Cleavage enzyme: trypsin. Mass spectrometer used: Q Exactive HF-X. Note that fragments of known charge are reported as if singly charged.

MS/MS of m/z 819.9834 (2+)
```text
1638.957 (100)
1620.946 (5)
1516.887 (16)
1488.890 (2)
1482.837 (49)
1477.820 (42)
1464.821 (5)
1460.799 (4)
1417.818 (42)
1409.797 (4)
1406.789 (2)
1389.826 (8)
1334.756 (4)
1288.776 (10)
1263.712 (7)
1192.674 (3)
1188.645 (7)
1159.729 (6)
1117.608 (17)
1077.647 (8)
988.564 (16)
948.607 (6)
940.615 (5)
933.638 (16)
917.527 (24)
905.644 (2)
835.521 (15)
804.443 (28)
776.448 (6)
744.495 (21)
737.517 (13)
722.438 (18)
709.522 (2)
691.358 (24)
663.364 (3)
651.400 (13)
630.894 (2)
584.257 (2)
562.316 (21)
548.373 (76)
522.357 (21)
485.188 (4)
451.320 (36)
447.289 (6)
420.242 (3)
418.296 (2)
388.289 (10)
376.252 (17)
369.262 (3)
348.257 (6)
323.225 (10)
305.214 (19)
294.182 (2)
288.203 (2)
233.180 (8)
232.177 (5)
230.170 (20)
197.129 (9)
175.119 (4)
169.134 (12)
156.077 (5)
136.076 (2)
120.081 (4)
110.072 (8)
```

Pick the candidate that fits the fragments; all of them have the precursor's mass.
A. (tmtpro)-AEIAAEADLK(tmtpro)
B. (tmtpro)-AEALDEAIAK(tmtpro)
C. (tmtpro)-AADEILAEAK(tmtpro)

It's C: (tmtpro)-AADEILAEAK(tmtpro).

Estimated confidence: 0.99
What each peak is:
m/z 451.320: y1 +K(tmtpro)
m/z 522.357: y2 +A
m/z 651.400: y3 +E
m/z 722.438: y4 +A
m/z 835.521: y5 +L
m/z 948.607: y6 +I
m/z 1077.647: y7 +E
m/z 1192.674: y8 +D
m/z 1263.712: y9 +A
m/z 376.252: b1 +(tmtpro)-A
m/z 447.289: b2 +A
m/z 562.316: b3 +D
m/z 691.358: b4 +E
m/z 804.443: b5 +I
m/z 917.527: b6 +L
m/z 988.564: b7 +A
m/z 1117.608: b8 +E
m/z 1188.645: b9 +A
m/z 348.257: a1
m/z 663.364: a4
m/z 776.448: a5
m/z 1638.957: parent
m/z 305.214: cleaved tag